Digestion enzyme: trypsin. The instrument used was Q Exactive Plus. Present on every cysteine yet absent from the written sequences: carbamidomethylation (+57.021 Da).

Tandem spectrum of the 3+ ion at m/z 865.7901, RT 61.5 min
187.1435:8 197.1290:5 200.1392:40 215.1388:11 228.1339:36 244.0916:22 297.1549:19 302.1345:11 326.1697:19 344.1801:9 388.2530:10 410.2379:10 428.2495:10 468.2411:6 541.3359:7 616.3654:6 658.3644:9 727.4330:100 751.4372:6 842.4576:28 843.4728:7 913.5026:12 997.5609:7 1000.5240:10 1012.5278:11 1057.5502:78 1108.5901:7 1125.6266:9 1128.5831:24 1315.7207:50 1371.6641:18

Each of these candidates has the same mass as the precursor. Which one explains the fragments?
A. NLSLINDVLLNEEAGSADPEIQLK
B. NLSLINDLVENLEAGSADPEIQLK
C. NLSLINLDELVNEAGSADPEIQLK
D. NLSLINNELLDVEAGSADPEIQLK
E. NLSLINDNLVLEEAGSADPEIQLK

NLSLINLDELVNEAGSADPEIQLK, option C. Matched b and y ions: 10 for A, 10 for B, 13 for C, 10 for D and 10 for E.

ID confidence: 0.99
Assigned peaks: 727.4330 (y6); 1057.5502 (y10); 200.1392 (a2); 228.1339 (b2); 842.4576 (y7); 1128.5831 (y11); 244.0916 (int(NE)); 297.1549 (b3-18); 1371.6641 (y13); 913.5026 (y8); 1012.5278 (b9); 410.2379 (b4-18); 388.2530 (y3); 1000.5240 (y9); 428.2495 (b4); 1125.6266 (b10); 541.3359 (b5); 1108.5901 (b10-17); 751.4372 (b7-17); 468.2411 (int(PEIQ))